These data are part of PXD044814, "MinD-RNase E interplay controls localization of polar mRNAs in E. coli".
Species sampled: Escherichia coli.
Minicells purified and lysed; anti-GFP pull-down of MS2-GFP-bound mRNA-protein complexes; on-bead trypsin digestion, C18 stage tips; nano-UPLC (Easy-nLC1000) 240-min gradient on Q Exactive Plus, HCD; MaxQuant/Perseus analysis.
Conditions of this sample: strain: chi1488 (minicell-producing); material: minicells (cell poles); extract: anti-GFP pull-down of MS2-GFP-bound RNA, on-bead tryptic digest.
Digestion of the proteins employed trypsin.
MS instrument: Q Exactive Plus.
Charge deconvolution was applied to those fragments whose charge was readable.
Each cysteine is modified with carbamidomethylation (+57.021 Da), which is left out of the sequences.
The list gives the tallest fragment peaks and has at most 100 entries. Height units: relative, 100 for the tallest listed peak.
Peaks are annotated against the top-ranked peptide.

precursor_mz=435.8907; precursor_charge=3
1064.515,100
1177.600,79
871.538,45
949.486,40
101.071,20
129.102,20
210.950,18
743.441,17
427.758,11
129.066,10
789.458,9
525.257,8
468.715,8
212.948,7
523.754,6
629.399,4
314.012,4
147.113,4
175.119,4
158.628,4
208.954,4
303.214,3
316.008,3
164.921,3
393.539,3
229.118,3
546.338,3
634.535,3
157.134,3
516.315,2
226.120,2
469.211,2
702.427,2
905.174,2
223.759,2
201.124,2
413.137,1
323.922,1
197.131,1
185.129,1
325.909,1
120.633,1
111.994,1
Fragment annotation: a2 at 101.071, b2 at 129.066, y1-H2O at 129.102, y1 at 147.113, int(AL-CO) at 157.134, int(AL) at 185.129, int(LD-CO) at 201.124, int(LD) at 229.118, y2 at 303.214, y9-H2O++ at 523.754, y4 at 546.338, y6 at 702.427, y7 at 789.458, y8 at 949.486, y9 at 1064.515, y10 at 1177.600
Sequence: GALDCSGVKDRK
Certainty: firm, 99%
Modifications: only the fixed ones
Formula: C52H92N18O19S
Share of listed intensity explained: 65%
Protein match: Small ribosomal subunit protein uS12 (rpsL, P0A7S5)
Organism: Escherichia coli
Precursor neutral mass: 1304.650 Da